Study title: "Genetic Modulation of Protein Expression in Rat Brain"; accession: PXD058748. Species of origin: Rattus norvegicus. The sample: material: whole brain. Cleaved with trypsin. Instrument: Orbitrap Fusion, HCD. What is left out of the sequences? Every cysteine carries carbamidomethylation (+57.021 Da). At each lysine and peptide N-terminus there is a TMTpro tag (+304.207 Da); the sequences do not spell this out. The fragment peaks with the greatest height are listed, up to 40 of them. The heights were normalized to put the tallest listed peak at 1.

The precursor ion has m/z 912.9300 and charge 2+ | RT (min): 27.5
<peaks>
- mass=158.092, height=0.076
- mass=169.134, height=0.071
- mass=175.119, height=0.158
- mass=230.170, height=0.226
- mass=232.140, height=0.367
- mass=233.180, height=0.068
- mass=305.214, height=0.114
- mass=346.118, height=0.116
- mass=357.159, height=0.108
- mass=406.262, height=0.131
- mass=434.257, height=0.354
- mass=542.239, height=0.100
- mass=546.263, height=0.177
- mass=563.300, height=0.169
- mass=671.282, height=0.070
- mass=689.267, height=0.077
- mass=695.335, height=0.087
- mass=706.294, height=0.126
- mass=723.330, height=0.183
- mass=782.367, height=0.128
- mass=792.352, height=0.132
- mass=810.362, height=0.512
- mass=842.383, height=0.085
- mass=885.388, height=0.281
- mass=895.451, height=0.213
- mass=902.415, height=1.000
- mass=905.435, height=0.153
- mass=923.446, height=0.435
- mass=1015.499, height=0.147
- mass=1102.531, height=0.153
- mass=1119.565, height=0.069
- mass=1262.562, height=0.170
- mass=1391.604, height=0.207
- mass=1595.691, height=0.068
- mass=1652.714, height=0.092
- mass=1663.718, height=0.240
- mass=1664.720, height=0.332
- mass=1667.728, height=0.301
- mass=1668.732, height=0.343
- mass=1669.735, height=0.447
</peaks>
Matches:
* EECSIPVCGQEGR | confident
Modified residues: only the fixed ones; Theoretical neutral mass: 1823.8467 Da; Matched intensity: 73%; Cleavages seen: 9 of 12; From protein: Prothrombin (F2, P18292); Location: 180-192; Observed mass: 1823.845 Da; Order not fixed by the main ion series: P6-V7, G9-E11
Assigned peaks:
ion	m/z
y1	175.119
y2	232.140
y5	546.263
y6	706.294
y8	902.415
y9	1015.499
y10	1102.531
y11	1262.562
y12	1391.604
b1	434.257
b2	563.300
b3	723.330
b4	810.362
b5	923.446
b7	1119.565
y1-NH3	158.092
y6-NH3	689.267
y8-NH3	885.388
b4-H2O	792.352
b5-H2O	905.435
a1	406.262
a3	695.335
a4	782.367
a5	895.451
internal CGQ	346.118
internal PVC	357.159
internal PVCGQ	542.239
internal PVCGQE	671.282
cleaved tag	305.214